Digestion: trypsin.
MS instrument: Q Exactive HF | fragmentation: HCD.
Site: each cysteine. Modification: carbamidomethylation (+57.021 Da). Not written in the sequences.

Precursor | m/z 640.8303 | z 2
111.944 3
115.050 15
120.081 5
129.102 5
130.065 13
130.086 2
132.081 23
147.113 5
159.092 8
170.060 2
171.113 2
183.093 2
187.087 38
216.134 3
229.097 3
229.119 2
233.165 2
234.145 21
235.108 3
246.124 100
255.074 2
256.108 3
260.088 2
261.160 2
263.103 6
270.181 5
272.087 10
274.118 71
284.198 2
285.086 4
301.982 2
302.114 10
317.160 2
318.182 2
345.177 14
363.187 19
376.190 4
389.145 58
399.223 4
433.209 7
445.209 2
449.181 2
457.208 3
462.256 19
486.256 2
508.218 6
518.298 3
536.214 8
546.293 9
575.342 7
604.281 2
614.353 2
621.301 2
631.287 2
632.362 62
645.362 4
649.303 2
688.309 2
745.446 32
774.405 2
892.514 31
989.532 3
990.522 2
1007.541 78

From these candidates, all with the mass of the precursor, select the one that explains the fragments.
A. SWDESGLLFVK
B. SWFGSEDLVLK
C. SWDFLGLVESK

C, which is SWDFLGLVESK.

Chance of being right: 0.99
Explained peaks: a2 = 246.12, y9 = 1007.54, b2 = 274.12, y6 = 632.36, b3 = 389.15, y7 = 745.45, y8 = 892.51, y2 = 234.15, y3 = 363.19, y4 = 462.26, y3-H2O = 345.18, int WD = 302.11, b4 = 536.21, immonium W = 159.09, int DFLG = 433.21, y5 = 575.34, a4 = 508.22, int DF = 263.10, immonium F = 120.08, y1-H2O = 129.10, y1 = 147.11, int GLV = 270.18, int GLVE = 399.22, int DFL = 376.19, y2-H2O = 216.13, y9-H2O = 989.53, int DF-CO = 235.11, b2-H2O = 256.11, b5 = 649.30, int VE = 229.12, int LGL = 284.20, int WDF = 449.18, int FL = 261.16, a5 = 621.30, int LG = 171.11, int FLG = 318.18, int FL-CO = 233.17, y6-H2O = 614.35, y9-NH3 = 990.52, y1-NH3 = 130.09, b5-H2O = 631.29, b6-H2O = 688.31